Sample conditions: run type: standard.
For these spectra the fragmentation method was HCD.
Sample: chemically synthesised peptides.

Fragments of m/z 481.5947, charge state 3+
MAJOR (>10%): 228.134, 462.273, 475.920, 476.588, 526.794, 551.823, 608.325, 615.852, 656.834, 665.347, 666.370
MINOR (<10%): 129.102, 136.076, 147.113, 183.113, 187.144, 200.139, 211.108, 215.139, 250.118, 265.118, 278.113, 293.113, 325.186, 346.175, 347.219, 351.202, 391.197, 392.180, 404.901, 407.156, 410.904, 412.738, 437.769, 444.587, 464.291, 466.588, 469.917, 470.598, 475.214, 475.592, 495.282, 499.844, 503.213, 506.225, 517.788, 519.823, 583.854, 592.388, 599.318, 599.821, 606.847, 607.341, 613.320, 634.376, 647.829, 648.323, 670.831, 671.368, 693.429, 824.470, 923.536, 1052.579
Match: LNYEVMTKLGFK, probability 99%
PTMs: none; Calculated mass: 1441.7639 Da; Precursor mass error: -1.1 ppm; Intensity explained: 65%; Neutral mass: 1441.762 Da; Order taken from the database: G10-F11
Peak annotations: 147.113 = y1 +K | 351.202 = y3 +GF | 464.291 = y4 +L | 592.388 = y5 +K | 693.429 = y6 +T | 347.219 = y6 2+ | 824.470 = y7 +M | 412.738 = y7 2+ | 923.536 = y8 +V | 462.273 = y8 2+ | 1052.579 = y9 +E | 526.794 = y9 2+ | 608.325 = y10 2+ +Y | 665.347 = y11 2+ +N | 228.134 = b2 +LN | 391.197 = b3 +Y | 129.102 = y1-H2O | 517.788 = y9-H2O 2+ | 599.318 = y10-H2O 2+ | 656.834 = y11-NH3 2+ | 211.108 = b2-NH3 | 503.213 = b4-NH3 | 200.139 = a2 | 475.592 = precursor-H2O 3+ | 475.920 = precursor-NH3 3+ | 250.118 = internal-NY-CO | 265.118 = internal-YE-CO | 278.113 = internal-NY | 293.113 = internal-YE | 392.180 = internal-YEV | 407.156 = internal-NYE | 506.225 = internal-NYEV | 136.076 = Y immonium | 599.821 = y10-H2O 2+ isotope